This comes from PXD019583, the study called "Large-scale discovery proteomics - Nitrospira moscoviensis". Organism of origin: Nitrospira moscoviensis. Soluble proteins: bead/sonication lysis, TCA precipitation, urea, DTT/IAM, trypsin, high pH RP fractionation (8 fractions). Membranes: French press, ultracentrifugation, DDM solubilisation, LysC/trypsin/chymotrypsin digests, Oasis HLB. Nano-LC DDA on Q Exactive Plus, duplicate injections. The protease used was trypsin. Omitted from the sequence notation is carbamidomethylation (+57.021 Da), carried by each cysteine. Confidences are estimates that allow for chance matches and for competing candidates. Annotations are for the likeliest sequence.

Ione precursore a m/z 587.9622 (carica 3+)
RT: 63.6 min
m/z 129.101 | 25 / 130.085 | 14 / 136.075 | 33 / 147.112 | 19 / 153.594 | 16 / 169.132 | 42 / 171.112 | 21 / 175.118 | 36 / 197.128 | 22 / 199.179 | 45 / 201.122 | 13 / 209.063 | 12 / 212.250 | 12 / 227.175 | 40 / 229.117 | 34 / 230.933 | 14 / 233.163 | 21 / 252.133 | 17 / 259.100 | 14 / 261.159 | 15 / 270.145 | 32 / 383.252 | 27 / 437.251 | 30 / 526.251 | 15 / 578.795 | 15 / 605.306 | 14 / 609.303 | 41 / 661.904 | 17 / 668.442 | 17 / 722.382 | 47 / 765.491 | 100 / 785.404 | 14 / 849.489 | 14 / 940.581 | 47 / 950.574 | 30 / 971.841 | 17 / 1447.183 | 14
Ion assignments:
y1 175.12
y3 437.25
y5 609.30
y6 722.38
b2 229.12
a2 201.12
imm Y 136.08
Candidate: VEALNQDNGVLGDVYR
Estimated confidence: fairly confident, 90%
Alternative assignments: -
PTMs: none | Formula: C75H120N22O27 | Calculated mass: 1760.8693 Da | Mass error: -2.6 ppm | Bond coverage: 5 of 15 | Taxon: Nitrospira moscoviensis | Precursor neutral mass: 1760.865 Da